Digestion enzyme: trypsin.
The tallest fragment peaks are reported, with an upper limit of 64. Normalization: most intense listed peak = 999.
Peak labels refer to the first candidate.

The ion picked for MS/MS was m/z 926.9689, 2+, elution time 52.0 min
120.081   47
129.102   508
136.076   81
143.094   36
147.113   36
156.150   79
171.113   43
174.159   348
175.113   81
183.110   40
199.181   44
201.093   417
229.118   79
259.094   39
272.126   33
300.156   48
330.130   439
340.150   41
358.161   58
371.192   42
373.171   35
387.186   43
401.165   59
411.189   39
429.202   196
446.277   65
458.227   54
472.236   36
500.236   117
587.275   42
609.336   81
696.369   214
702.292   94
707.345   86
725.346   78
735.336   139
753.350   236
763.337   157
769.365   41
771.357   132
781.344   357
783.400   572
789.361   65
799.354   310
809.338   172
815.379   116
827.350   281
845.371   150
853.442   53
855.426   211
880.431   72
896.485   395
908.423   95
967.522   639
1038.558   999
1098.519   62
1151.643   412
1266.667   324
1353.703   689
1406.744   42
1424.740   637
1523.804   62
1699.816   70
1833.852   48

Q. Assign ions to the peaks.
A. 136.08: imm(Y) | 171.11: int(VA) | 229.12: int(EV) | 259.09: int(EE) | 300.16: int(EVA) | 330.13: b(3) | 340.15: int(EEV-H2O) | 358.16: int(EEV) | 371.19: int(DIAA) | 373.17: int(VASD) | 387.19: int(EVAS) | 411.19: b(4)-H2O | 429.20: b(4) | 446.28: y(4) | 500.24: b(5) | 609.34: y(5) | 696.37: y(6) | 702.29: b(7) | 783.40: y(7) | 815.38: b(8) | 896.49: y(8) | 967.52: y(9) | 1038.56: y(10) | 1151.64: y(11) | 1266.67: y(12) | 1353.70: y(13) | 1424.74: y(14) | 1523.80: y(15)

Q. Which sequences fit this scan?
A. AEEVASDIAALSSYGTIR
P(correct): 0.99

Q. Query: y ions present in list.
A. y4, y5, y6, y7, y8, y9, y10, y11, y12, y13, y14 and y15.

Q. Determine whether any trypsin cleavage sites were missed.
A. Zero.

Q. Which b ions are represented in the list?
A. b3, b4, b5, b7 and b8.

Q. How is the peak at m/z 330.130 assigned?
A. The ion b(3) accounts for m/z 330.130: the first 3 residues (AEE), charge 1+.